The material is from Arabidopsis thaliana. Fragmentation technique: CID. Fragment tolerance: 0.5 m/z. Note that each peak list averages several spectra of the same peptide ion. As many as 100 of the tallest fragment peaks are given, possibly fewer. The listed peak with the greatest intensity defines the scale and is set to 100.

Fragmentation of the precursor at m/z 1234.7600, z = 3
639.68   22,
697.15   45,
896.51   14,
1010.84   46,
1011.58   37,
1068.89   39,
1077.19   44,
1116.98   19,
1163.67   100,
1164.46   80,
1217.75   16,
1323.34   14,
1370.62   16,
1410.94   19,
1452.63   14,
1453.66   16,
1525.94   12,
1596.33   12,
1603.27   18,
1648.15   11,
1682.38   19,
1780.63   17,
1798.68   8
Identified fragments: 1163.67 = y30^3, 1010.84 = y17^2, 697.15 = y12-98^2, 1077.19 = y19-98^2, 1011.58 = b18-18^2, 639.68 = y11-98^2, 1116.98 = y19-18^2, 1410.94 = y24-17^2 or y24-18^2, 1682.38 = b15, 1453.66 = b13 M+1, 1370.62 = y24-98^2, 1452.63 = b13, 1323.34 = b12, 896.51 = y15^2 or b9-98, 1596.33 = y27^2
Peptide matches:
1. (me2)-DAPAES(ph)DAEEEAEDDDNEGDDSDNESK(ac)S(ph)EETK [0.15]
2. (me2)-DAPAES(ph)DAEEEAEDDDNEGDDSDNES(ph)K(ac)SEETK [0.15]
3. (me2)-DAPAES(ph)DAEEEAEDDDNEGDDS(ph)DNESK(ac)SEETK [0.15]
4. (me2)-DAPAES(ph)DAEEEAEDDDNEGDDSDNESK(ac)SEET(ph)K [0.10]
The doubt is over which residue is modified.